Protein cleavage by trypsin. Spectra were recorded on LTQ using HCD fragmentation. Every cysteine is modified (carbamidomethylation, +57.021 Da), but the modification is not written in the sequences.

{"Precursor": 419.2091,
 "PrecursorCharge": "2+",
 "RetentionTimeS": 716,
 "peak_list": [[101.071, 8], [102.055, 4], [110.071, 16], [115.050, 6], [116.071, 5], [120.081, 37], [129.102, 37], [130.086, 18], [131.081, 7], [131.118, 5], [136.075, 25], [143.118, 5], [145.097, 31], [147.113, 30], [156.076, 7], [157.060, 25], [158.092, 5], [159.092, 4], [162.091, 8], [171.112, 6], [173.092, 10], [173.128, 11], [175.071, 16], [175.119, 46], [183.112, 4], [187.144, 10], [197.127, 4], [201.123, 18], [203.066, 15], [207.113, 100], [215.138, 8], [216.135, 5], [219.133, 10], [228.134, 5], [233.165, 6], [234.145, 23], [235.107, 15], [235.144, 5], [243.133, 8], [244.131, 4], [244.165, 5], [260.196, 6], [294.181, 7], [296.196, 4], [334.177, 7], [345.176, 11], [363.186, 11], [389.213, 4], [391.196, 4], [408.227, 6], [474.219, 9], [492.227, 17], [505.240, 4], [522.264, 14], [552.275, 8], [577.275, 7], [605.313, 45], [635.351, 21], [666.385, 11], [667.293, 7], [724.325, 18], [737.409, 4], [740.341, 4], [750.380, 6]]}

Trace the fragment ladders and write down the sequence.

The precursor m/z of 419.2091 at charge 2+ translates to a neutral mass of 836.404 Da.

The y-ion series, read from the C-terminus, with a start of 19.018 (water plus a proton):
y1 147.113: +128.095 = K
y2 294.181: +147.068 = F
y3 408.227: +114.046 = N
y4 522.264: +114.037 = N
y5 635.351: +113.087 = L/I
y6 750.380: +115.029 = D
Remainder from the last y ion to MH+: 87.03 = S

matched_peptide = SDLNNFK; calculated_mass = 836.403 Da. Caveat: nothing in these steps tells L from I.

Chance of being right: 0.99
Annotated peaks:
147.11 y1 +K
294.18 y2 +F
408.23 y3 +N
522.26 y4 +N
635.35 y5 +L
750.38 y6 +D
203.07 b2 +SD
129.10 y1-H2O
130.09 y1-NH3
391.20 y3-NH3
505.24 y4-NH3
175.07 a2
120.08 immonium F